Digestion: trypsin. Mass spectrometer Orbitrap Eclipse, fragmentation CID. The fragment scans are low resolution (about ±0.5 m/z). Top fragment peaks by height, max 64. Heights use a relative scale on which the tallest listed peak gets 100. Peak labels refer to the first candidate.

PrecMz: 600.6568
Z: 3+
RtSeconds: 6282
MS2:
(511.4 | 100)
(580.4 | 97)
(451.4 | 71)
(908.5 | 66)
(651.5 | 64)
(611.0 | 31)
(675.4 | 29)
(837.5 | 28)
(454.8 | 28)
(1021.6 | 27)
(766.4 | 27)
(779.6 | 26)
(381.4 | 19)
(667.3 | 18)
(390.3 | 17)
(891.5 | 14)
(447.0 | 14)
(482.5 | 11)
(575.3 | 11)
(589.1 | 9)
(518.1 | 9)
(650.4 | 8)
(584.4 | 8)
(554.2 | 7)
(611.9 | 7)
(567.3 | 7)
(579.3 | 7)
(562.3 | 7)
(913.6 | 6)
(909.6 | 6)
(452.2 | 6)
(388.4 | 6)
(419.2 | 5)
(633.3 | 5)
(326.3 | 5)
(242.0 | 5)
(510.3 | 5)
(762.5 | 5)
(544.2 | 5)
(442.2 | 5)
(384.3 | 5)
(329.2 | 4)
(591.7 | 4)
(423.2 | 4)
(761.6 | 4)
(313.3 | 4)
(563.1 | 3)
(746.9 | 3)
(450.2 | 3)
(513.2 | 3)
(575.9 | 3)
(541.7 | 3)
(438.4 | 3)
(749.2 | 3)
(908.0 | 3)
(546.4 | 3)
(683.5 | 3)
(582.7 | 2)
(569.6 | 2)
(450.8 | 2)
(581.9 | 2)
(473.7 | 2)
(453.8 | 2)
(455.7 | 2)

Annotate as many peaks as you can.
451.4,y1
580.4,y2
651.5,y3
908.5,y5
454.8,y5²⁺
447.0,b5²⁺
575.3,b7²⁺
611.0,b8²⁺
675.4,b9²⁺
390.3,y4²⁺ or b4²⁺
511.4,y6²⁺ or b6²⁺
779.6,y4 or b4
1021.6,b6 or y6
452.2,y1 M+1
909.6,y5 M+1

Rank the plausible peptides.
[+304.2071]-AWGC[+57.0215]LEQAEK[+304.2071] (confidence 0.99)

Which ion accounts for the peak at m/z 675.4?
m/z 675.4 is labelled b9²⁺, which refers to the first 9 residues (AWGCLEQAE), charge 2+.

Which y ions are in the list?
y1, y2, y3 and y5.

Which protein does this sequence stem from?
Alpha-actinin-1 (Actn1, Q7TPR4), residues 367 to 376.

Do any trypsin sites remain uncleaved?
Zero missed sites.